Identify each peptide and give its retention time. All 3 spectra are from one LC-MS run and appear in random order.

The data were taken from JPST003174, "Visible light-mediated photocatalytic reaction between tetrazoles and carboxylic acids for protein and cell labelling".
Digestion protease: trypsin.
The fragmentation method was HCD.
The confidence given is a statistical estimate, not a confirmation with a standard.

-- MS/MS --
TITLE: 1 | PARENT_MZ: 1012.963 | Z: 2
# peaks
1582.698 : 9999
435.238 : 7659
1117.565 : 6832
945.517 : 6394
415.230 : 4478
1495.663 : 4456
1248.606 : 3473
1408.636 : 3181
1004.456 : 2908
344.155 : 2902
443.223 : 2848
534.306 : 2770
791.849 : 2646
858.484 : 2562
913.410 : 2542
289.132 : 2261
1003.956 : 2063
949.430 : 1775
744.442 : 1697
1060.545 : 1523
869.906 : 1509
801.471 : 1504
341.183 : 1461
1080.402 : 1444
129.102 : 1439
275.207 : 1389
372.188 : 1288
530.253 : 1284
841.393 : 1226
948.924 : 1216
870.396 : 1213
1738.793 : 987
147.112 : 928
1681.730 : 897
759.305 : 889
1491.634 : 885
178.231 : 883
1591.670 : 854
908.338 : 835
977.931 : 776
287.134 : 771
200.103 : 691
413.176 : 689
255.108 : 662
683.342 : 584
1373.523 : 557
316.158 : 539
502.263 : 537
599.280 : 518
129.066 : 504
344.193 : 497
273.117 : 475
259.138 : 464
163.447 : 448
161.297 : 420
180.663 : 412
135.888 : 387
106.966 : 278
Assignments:
* 129.07 = b2
* 129.10 = y1-H2O
* 147.11 = y1
* 200.10 = b3
* 259.14 = a4
* 273.12 = int(GASG)
* 275.21 = y2
* 287.13 = b4
* 289.13 = int(C[Carbamidomethyl]K)
* 344.16 = b5
* 415.23 = a6
* 435.24 = y3
* 443.22 = b6
* 502.26 = a7
* 530.25 = b7
* 534.31 = y4
* 599.28 = b8-H2O
* 744.44 = y6
* 759.31 = b9-H2O
* 791.85 = y15++
* 801.47 = y7
* 841.39 = y16++
* 858.48 = y8
* 869.91 = y17++
* 913.41 = y18++
* 945.52 = y9
* 948.92 = y19++
* 949.43 = y19++ isotope
* 1003.96 = precursor-H2O++
* 1004.46 = precursor-NH3++
* 1060.55 = y10
* 1080.40 = b12
* 1117.57 = y11
* 1248.61 = y12
* 1408.64 = y13
* 1491.63 = b17
* 1495.66 = y14
* 1582.70 = y15
* 1738.79 = y17
ID: AGASGVSSC[Carbamidomethyl]MGDSGGPLVC[Carbamidomethyl]KK (confidence 99%)
Retention time: 36.3 min

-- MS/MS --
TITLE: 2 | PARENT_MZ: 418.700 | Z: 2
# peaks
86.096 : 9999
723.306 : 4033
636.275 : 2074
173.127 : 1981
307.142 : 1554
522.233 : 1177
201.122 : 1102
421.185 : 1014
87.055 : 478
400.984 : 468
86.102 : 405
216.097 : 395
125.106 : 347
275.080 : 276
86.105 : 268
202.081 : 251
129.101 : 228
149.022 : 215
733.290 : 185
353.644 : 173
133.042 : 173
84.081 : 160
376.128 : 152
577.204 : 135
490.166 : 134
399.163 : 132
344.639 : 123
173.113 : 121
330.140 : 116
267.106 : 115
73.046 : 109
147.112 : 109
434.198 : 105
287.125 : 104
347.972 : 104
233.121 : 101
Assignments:
* 84.08 = Imm-K-NH3
* 86.10 = Imm-L/I
* 87.06 = Imm-N
* 129.10 = y1-H2O
* 133.04 = Imm-C(cam)
* 147.11 = y1
* 173.13 = a2
* 201.12 = b2
* 202.08 = int(SN)
* 216.10 = int(NT)
* 275.08 = int(NC[Carbamidomethyl])
* 307.14 = y2
* 330.14 = int(NTN)
* 353.64 = y6-NH3++
* 376.13 = int(TNC[Carbamidomethyl])
* 421.19 = y3
* 490.17 = int(NTNC[Carbamidomethyl])
* 522.23 = y4
* 636.28 = y5
* 723.31 = y6
ID: LSNTNC[Carbamidomethyl]K (confidence 99%)
Retention time: 38.7 min

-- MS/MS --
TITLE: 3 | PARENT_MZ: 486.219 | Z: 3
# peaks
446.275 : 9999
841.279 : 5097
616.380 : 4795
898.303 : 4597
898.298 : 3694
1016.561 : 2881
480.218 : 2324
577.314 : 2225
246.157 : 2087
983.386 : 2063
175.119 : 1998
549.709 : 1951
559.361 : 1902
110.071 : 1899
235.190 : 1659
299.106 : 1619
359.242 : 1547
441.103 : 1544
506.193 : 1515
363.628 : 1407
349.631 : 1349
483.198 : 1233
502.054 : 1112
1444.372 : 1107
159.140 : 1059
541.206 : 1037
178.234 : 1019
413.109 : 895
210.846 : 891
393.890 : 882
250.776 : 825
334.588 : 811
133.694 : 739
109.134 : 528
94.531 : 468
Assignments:
* 110.07 = Imm-H
* 175.12 = y1
* 246.16 = y2
* 299.11 = b4++
* 359.24 = y3
* 363.63 = b5++
* 413.11 = a3
* 441.10 = b3
* 446.28 = y4
* 480.22 = precursor-H2O+++
* 506.19 = b8++
* 541.21 = b9-NH3++
* 549.71 = b9++
* 559.36 = y5
* 577.31 = y10++
* 616.38 = y6
* 841.28 = b6
* 898.30 = b7
* 1016.56 = y9
ID: C[Pyro-carbamidomethyl]C[Carbamidomethyl]HREDGLSLAR (confidence 90%)
Retention time: 30.4 min